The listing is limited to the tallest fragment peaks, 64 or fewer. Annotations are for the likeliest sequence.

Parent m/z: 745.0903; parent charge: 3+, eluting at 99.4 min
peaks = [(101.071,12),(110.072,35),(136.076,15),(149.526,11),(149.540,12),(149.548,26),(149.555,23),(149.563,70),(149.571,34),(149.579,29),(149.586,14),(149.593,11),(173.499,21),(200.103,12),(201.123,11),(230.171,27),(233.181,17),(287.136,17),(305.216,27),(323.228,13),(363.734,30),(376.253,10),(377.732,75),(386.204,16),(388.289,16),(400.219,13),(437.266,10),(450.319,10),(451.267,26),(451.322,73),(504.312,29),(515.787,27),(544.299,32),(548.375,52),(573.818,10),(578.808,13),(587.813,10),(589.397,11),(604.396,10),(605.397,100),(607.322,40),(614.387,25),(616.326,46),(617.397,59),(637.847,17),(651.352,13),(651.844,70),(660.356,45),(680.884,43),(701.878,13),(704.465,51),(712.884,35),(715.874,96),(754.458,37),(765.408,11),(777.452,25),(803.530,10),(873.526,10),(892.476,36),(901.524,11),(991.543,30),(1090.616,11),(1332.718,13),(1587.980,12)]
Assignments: {"451.32": "y(1) +K(+304.21)", "548.38": "y(2) +P", "605.40": "y(3) +G", "704.47": "y(4) +V", "803.53": "y(5) +V", "376.25": "b(1) +(+304.21)-A", "504.31": "b(2) +Q", "617.40": "b(3) +I", "754.46": "b(4) +H", "377.73": "b(4)++", "901.52": "b(5) +F", "451.27": "b(5)++", "515.79": "b(6)++ +E", "544.30": "b(7)++ +G", "587.81": "b(8)++ +S", "616.33": "b(9)++ +G", "651.84": "b(10)++ +A", "715.87": "b(11)++ +Q", "765.41": "b(12)++ +V", "578.81": "b(8)-H2O++", "607.32": "b(9)-H2O++", "589.40": "a(3)", "873.53": "a(5)", "200.10": "internal AQ", "101.07": "imm Q", "110.07": "imm H", "305.22": "cleaved tag"}
Likeliest peptide: (+304.21)-AQIHFEGSGAQVVGPK(+304.21) 99%
Mods: a TMTpro tag on the N-terminus and a TMTpro tag on K16 | Molecular formula: C88[13C]14H163N23[15N]4O28 | Mass error: -1.0 ppm | Backbone bonds with an ion: 15 of 15 | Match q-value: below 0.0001 | Precursor neutral mass: 2232.249 Da

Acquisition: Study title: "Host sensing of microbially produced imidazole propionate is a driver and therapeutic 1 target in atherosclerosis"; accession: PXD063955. The sample was obtained from Mus musculus. The proteins underwent trypsin digestion. How were the spectra acquired? On Orbitrap Fusion, using HCD.